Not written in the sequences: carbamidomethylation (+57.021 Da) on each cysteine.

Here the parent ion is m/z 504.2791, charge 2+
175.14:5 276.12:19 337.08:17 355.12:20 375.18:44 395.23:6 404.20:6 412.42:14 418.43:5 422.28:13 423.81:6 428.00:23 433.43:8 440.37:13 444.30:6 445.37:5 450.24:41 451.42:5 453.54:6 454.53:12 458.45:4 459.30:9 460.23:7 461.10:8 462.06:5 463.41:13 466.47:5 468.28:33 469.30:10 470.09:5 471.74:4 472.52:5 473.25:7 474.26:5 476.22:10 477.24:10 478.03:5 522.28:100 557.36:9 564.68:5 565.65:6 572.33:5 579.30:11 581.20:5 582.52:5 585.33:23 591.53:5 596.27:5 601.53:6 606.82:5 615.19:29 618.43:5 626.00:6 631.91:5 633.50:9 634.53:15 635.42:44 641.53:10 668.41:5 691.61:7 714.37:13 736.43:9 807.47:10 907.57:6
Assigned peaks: 175.14 y1, 276.12 y2, 355.12 b4-18, 375.18 y3, 404.20 y7^2, 468.28 b5-18, 469.30 b5-18 isotope, 522.28 y4, 618.43 y5-17, 635.42 y5, 714.37 b7-18, 736.43 y6, 807.47 y7
Matches:
1. EAATLFVTR (very high, 99%)
Elemental formula: C45H74N12O14
Share of listed intensity explained: 41%
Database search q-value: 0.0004
Observed mass: 1006.544 Da

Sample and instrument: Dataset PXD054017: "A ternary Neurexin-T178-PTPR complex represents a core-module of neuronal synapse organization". The study covers Mus musculus and Rattus norvegicus. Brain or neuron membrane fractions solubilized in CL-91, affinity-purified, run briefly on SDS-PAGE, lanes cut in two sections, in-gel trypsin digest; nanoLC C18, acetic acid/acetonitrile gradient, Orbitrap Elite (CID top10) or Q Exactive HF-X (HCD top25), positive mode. Experimental condition: material: brain membrane fraction; treatment: affinity purification with anti-RTN4R; method: Orbitrap Elite, CID top10. Protein cleavage by trypsin. Expect fragment mass errors of up to 0.5 m/z.